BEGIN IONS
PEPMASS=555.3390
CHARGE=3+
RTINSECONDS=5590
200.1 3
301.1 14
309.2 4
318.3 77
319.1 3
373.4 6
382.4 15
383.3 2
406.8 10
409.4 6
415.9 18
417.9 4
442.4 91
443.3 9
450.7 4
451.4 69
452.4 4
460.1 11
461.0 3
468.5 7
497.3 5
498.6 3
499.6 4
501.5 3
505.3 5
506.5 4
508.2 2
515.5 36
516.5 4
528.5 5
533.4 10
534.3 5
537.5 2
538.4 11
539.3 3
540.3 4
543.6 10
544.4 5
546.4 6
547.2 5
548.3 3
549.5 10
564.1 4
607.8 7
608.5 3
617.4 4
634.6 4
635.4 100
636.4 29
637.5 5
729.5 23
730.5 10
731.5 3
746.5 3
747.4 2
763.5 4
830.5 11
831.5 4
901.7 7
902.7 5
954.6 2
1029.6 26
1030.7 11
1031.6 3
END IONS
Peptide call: (+304.21)-DIPVTAQPSK(+304.21)
Estimated confidence: 0.99
Runners-up: none
Mods: a TMTpro tag on the N-terminus and a TMTpro tag on K10 | Molecular formula: C62[13C]14H128N14[15N]4O22 | Calculated monoisotopic mass: 1662.9802 Da | Bonds covered: 6 of 9 | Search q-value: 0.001 | Organism: Homo sapiens
Assignments:
ion	m/z
y3²⁺	318.3
y4²⁺	382.4
b5-H2O²⁺	406.8
b5²⁺	415.9
y5²⁺	417.9
b6-H2O²⁺	442.4
y1 or b6²⁺	451.4
y6²⁺	468.5
a2	505.3
b7²⁺	515.5
b2	533.4
b2 13C	534.3
y2	538.4
y2 13C	539.3
precursor-H2O³⁺	549.5
y3-H2O	617.4
y3	635.4
y3 13C	636.4
b4	729.5
b4 13C	730.5
y4-NH3	746.5
y4	763.5
b5	830.5
b5 13C	831.5
b6	901.7
b6 13C	902.7
b7	1029.6
b7 13C	1030.7

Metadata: organism=Homo sapiens. Conditions of this sample: strain: HEK293A; material: cells; extract: streptavidin pulldown of biotinylated proteins; multiplexed conditions: Galphaq(Q209L)-TurboID, Galphaq(wild type)-TurboID, TurboID-CaaX control. Cleaved with trypsin. Mass spectrometer: Orbitrap Fusion. Fragmentation method: CID. Fragment m/z values are accurate only to about 0.5.